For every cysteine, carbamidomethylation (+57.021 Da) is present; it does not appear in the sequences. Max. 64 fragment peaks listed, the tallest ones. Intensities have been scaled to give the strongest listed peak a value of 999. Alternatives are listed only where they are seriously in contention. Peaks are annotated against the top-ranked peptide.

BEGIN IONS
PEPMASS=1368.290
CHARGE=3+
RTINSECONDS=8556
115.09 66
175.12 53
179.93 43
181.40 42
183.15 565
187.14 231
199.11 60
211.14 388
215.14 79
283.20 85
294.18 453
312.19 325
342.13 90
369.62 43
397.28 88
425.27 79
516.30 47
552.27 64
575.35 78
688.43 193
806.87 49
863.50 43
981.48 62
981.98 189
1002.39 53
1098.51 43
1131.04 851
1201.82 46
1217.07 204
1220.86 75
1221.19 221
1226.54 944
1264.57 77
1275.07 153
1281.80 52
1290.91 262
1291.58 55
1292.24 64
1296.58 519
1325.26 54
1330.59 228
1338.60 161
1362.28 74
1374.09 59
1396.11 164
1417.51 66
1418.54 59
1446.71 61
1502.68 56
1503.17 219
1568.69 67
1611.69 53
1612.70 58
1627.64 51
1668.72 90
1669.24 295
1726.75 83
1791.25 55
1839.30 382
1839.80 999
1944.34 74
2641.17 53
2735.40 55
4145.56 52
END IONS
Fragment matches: 175.12 y1 +R | 575.35 y5 | 688.43 y6 +I | 1446.71 y12 | 981.48 y16(2+) | 1131.04 y19(2+) +PSD | 1217.07 y21(2+) +GD | 1338.60 y23(2+) +QD | 1396.11 y24(2+) +D | 1503.17 y26(2+) +N[+0.9840]V | 1568.69 y27(2+) +M | 1669.24 y29(2+) +NS | 1726.75 y30(2+) +D | 1791.25 y31(2+) +E | 1839.80 y32(2+) +P | 1330.59 y35(3+) +TPL | 215.14 b2 +LT | 312.19 b3 +P | 425.27 b4 +L | 1098.51 b10 | 294.18 b3-H2O | 187.14 a2 | 397.28 a4 | 1362.28 p-H2O(3+) | 183.15 int PL-CO | 199.11 int TP | 211.14 int PL | 342.13 int PED | 552.27 int PLPED
Peptide candidates: {"LTPLPEDNSMN[+0.9840]VDQDGDPSDRMEVQEQEEDISSLIR": 0.60, "LTPLPEDNSMNVDQDGDPSDRMEVQEQEEDISSLIR with an M+1 precursor": 0.25, "other": 0.15}
Precursor neutral mass: 4101.848 Da

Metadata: organism=Homo sapiens. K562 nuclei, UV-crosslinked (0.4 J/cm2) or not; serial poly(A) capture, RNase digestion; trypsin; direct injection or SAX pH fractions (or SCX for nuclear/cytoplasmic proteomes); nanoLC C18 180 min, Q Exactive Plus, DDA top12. The sample: strain: K562; material: nuclear fraction; extract: total protein; method: nanoLC-MS/MS Q Exactive Plus, data-dependent. The proteins underwent trypsin digestion. Spectra were acquired by HCD fragmentation.